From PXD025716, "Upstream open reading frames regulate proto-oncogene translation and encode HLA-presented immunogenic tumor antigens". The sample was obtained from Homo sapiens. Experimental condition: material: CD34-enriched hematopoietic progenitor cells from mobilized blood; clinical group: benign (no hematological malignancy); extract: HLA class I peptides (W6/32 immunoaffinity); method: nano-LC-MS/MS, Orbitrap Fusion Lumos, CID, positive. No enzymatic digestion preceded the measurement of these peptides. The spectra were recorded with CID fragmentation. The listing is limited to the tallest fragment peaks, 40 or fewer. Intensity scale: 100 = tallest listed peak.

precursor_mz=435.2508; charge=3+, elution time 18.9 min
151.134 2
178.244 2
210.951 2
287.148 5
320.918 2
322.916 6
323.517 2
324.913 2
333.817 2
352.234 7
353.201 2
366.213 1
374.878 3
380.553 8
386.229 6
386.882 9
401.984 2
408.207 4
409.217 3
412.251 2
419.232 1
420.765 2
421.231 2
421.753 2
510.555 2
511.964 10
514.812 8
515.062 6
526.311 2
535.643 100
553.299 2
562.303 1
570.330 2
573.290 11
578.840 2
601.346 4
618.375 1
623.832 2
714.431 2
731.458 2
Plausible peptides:
1. KRLGYIHRNF 0.60
Observed mass: 1302.731 Da
Peak annotations:
| m/z | ion |
|---|---|
| 573.290 | y4 |
| 287.148 | y4^2 |
| 618.375 | b5 |
| 731.458 | b6 |
| 601.346 | b5-17 |
| 714.431 | b6-17 |